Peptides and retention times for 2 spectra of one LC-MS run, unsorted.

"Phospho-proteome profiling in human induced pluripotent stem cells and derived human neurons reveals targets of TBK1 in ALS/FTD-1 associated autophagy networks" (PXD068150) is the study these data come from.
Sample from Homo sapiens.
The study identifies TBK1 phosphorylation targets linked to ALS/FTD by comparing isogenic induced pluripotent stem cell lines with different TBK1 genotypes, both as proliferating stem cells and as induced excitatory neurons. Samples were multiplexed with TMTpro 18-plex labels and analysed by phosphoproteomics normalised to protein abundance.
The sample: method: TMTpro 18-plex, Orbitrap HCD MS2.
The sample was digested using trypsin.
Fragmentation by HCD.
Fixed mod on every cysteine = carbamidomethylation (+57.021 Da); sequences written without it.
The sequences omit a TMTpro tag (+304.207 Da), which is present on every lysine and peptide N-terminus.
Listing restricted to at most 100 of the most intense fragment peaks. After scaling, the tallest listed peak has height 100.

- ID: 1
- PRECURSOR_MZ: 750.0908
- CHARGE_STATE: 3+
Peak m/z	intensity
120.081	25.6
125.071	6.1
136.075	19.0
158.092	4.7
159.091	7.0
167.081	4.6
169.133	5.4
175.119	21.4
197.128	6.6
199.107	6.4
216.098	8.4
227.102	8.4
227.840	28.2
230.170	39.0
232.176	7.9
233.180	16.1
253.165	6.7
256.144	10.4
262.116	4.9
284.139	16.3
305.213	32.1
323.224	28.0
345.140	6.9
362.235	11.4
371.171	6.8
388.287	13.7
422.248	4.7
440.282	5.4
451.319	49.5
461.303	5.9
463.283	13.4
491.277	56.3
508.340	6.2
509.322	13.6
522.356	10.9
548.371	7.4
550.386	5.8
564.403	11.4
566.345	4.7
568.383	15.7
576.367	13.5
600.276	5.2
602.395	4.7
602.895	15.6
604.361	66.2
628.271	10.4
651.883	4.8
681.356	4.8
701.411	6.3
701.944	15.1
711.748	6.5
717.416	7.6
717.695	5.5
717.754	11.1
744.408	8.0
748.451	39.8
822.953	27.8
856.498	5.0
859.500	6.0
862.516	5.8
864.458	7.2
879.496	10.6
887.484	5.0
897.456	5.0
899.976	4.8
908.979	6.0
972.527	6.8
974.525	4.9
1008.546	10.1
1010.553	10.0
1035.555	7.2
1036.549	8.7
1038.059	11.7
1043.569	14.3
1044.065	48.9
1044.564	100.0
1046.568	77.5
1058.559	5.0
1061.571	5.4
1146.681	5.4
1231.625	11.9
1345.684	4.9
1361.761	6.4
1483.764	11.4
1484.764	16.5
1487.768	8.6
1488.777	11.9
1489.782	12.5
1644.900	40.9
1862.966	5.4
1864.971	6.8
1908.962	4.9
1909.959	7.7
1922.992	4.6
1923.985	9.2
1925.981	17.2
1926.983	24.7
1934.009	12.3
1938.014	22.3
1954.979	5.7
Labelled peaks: 159.091 is imm. W | 253.165 is y2-17^2 | 305.213 is whole tag | 345.140 is internal-SQE | 362.235 is b1 | 371.171 is internal-PWS | 451.319 is y1 | 463.283 is a2 | 491.277 is b2 | 509.322 is y6^2 | 522.356 is y2 | 576.367 is a3 | 604.361 is b3 | 628.271 is internal-PWSQE | 701.411 is b4 | 744.408 is precursor-17^3 | 748.451 is y4 | 822.953 is y11^2 | 859.500 is a5 | 879.496 is y12^2 | 887.484 is b5 | 974.525 is b6 | 1146.681 is y7 | 1231.625 is b8 | 1361.761 is y9 | 1644.900 is y11
Assignment: GEIPWSQELRPEAK
Confidence: confident
tR = 145.4 min

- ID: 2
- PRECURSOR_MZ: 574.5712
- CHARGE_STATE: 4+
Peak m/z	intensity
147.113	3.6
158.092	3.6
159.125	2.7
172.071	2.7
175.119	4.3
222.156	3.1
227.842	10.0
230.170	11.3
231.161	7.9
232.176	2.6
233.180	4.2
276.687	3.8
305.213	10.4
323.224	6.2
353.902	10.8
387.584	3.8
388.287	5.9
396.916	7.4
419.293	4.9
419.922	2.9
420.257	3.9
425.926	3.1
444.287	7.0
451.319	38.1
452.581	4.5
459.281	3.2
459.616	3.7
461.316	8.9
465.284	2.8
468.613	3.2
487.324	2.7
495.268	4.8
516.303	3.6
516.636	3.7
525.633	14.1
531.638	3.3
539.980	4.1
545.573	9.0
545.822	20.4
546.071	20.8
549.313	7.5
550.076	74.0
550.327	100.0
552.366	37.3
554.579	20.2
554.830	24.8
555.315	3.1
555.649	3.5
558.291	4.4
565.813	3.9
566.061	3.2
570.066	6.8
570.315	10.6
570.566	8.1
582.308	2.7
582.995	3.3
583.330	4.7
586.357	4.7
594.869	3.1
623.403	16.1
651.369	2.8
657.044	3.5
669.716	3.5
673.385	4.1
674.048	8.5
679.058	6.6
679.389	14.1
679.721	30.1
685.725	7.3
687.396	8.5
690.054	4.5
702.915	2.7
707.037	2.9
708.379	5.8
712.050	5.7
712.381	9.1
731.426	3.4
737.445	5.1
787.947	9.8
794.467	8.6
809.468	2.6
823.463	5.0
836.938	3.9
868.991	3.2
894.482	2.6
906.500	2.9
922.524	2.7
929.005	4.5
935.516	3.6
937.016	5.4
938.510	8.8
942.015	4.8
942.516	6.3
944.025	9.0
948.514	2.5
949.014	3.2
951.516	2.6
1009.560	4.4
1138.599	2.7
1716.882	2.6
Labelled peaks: 231.161 is b1^2 | 276.687 is y2^2 | 305.213 is whole tag | 451.319 is y1 | 461.316 is b1 | 487.324 is b3-17^2 | 550.076 is precursor-98^4 | 550.327 is precursor-98^4 isotope | 552.366 is y2 | 558.291 is b9^3 | 570.066 is precursor-18^4 | 570.315 is precursor-17^4 | 570.566 is precursor-17^4 isotope | 594.869 is b5-98^2 | 623.403 is y3 | 737.445 is y4 | 787.947 is b9-98^2 | 794.467 is y5 | 823.463 is b10-98^2 | 836.938 is b9^2 | 868.991 is y11-98^2 | 922.524 is y6 | 1009.560 is y7 | 1138.599 is y8
Assignment: RPKS[Phospho]ESQGNATK
Confidence: confident
tR = 81.4 min